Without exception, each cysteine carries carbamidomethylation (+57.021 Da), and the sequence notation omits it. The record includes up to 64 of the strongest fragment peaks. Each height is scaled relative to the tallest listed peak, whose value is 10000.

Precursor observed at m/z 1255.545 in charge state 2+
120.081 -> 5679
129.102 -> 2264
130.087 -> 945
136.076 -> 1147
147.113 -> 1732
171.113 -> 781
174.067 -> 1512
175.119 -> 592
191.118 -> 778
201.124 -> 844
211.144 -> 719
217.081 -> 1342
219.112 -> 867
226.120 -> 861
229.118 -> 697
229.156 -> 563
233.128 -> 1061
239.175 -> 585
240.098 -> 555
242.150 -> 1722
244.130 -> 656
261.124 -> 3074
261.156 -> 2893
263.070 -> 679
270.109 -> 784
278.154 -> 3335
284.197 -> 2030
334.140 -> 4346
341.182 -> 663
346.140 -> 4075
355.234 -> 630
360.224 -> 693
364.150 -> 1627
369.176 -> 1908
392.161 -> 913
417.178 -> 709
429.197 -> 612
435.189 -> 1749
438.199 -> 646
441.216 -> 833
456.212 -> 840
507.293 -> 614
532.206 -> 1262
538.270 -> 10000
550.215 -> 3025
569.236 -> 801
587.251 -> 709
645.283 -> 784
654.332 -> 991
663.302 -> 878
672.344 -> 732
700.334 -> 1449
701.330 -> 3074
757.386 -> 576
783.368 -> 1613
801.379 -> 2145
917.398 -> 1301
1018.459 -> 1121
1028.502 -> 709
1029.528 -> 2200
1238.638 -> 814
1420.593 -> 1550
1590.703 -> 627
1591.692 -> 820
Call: DTFADIEQGICNQTSEYPYMK
Estimated probability: 0.99
Lower-ranked matches: n/a
Modifications: only the fixed ones
Explained intensity: 64%
Cleavages seen: 14 of 20
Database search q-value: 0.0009
Measured neutral mass: 2509.075 Da
Order not fixed by the main ion series: D1-T2, E7-Q8, G9-I10, C11-Q13, S15-E16
Labelled peaks: Imm-F = 120.08, y1-H2O = 129.10, y1-NH3 = 130.09, Imm-Y = 136.08, y1 = 147.11, int(GI) = 171.11, int(FA-CO) = 191.12, int(DI-CO) = 201.12, b2 = 217.08, int(FA) = 219.11, int(DI) = 229.12, y2-NH3 = 261.12, y2 = 278.15, int(FAD) = 334.14, b3-H2O = 346.14, b3 = 364.15, int(PYM) = 392.16, b4-H2O = 417.18, int(ADIE) = 429.20, b4 = 435.19, y3 = 441.22, b5-H2O = 532.21, y4 = 538.27, b5 = 550.22, b6-H2O = 645.28, b6 = 663.30, y5 = 701.33, y7 = 917.40, y8 = 1018.46, y11 = 1420.59, y13 = 1590.70

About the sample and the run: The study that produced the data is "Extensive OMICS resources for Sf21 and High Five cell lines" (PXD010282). The study's record names Spodoptera frugiperda and Trichoplusia ni. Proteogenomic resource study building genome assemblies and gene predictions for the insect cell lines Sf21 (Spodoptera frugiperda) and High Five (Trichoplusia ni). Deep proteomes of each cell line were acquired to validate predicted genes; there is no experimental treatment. The digest was prepared with trypsin. Processing: isotope clusters collapsed and converted to charge 1; other peaks left as measured.